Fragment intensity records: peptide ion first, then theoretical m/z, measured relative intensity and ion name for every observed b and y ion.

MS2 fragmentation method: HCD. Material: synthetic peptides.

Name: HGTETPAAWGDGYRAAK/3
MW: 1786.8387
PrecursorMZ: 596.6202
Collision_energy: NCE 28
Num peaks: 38
147.11 90 y1
195.09 180 b2
218.15 30 y2
289.19 20 y3
296.14 30 b3
312.14 150 b6²⁺
333.19 220 y6²⁺
347.66 170 b7²⁺
383.18 100 b8²⁺
390.70 40 y7²⁺
419.21 190 y8²⁺
425.18 70 b4
445.29 30 y4
476.22 60 b9²⁺
504.73 50 b10²⁺
512.25 559 y9²⁺
526.23 310 b5
547.77 180 y10²⁺
608.35 50 y5
631.82 170 y12²⁺
665.37 250 y6
682.34 80 y13²⁺
694.32 440 b7
746.86 40 y14²⁺
750.34 30 b14²⁺
765.35 929 b8
780.40 240 y7
785.86 50 b15²⁺
797.39 160 y15²⁺
821.37 180 b16²⁺
825.90 390 y16²⁺
837.42 999 y8
951.43 50 b9
1023.50 320 y9
1094.54 120 y10
1123.48 70 b11
1165.57 40 y11
1262.63 30 y12

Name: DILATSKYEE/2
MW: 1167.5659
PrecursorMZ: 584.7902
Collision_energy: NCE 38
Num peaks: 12
148.06 190 y1
229.12 999 b2
277.10 20 y2
342.20 250 b3
413.24 50 b4
440.17 60 y3
568.26 200 y4
655.29 140 y5
756.34 160 y6
827.38 160 y7
892.48 10 b8
940.46 60 y8

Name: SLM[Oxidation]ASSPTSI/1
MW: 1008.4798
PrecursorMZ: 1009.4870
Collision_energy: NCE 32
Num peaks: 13
201.12 90 b2
219.13 90 y2
320.18 80 y3
348.16 420 b3
417.23 999 y4
419.20 340 b4
504.27 260 y5
506.23 90 b5
593.26 70 b6
662.34 20 y7
791.36 20 b8
809.37 20 y8
878.39 20 b9

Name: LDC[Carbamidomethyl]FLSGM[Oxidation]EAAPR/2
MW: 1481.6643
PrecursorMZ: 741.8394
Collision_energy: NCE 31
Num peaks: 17
175.12 70 y1
229.12 140 b2
272.17 320 y2
343.21 180 y3
389.15 470 b3
414.25 130 y4
536.22 140 b4
543.29 90 y5
627.78 20 y11²⁺
649.30 40 b5
690.32 60 y6
747.35 380 y7
834.38 999 y8
947.46 579 y9
1094.53 230 y10
1254.56 50 y11
1369.59 10 y12

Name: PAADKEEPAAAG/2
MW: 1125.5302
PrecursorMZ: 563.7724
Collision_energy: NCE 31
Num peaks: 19
147.08 260 y2
169.10 999 b2
218.11 70 y3
240.13 500 b3
355.16 140 b4
386.20 110 y5
419.70 80 b8²⁺
455.22 450 b9²⁺
483.26 190 b5
490.74 939 b10²⁺
526.26 290 b11²⁺
612.30 90 b6
741.34 270 b7
772.38 180 y8
887.41 240 y9
909.43 140 b9
958.45 400 y10
980.47 200 b10
1029.48 100 y11

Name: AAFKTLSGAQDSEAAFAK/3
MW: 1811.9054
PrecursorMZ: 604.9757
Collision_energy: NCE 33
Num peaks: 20
143.08 240 b2
147.11 250 y1
218.15 320 y2
290.15 160 b3
365.22 490 y3
388.72 40 b8²⁺
418.24 40 b4
424.24 30 b9²⁺
436.26 260 y4
507.29 589 y5
519.29 100 b5
632.38 140 b6
636.34 290 y6
719.41 130 b7
723.37 619 y7
776.43 470 b8
838.39 999 y8
847.47 220 b9
966.45 130 y9
1181.54 30 y12

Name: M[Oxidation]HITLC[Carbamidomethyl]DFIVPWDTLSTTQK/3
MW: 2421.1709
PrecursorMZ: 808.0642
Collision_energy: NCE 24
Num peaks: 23
147.11 30 y1
376.22 20 y3
398.19 20 b3
444.19 50 b7²⁺
477.27 30 y4
517.73 250 b8²⁺
564.30 70 y5
574.27 220 b9²⁺
588.80 999 y10²⁺
612.32 30 b5
623.80 80 b10²⁺
638.33 180 y11²⁺
677.38 20 y6
772.35 30 b6
778.43 50 y7
887.38 130 b7
893.46 110 y8
1034.44 360 b8
1079.54 70 y9
1147.53 360 b9
1176.59 929 y10
1246.60 330 b10
1275.66 110 y11

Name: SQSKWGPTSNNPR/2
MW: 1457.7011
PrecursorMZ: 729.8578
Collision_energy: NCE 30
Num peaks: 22
175.12 20 y1
216.10 280 b2
272.17 70 y2
303.13 130 b3
386.21 30 y3
393.20 20 y7²⁺
431.22 90 b4
500.26 30 y4
514.75 20 y9²⁺
578.80 140 y10²⁺
587.29 50 y5
617.30 230 b5
622.31 220 y11²⁺
674.33 100 b6
686.34 30 y12²⁺
688.34 10 y6
785.39 340 y7
842.41 999 y8
1028.49 809 y9
1156.59 50 y10
1187.54 20 b11
1243.62 120 y11

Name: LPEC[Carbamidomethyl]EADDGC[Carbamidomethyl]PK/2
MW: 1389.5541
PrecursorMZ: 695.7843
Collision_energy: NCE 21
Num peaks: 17
211.14 90 b2
244.17 140 y2
340.19 80 b3
461.22 150 y4
576.24 100 y5
590.72 70 y10²⁺
629.26 70 b5
639.24 999 y11²⁺
691.27 70 y6
700.30 30 b6
762.31 120 y7
815.32 80 b7
891.35 40 y8
930.35 160 b8
1051.38 100 y9
1147.40 110 b10
1180.42 120 y10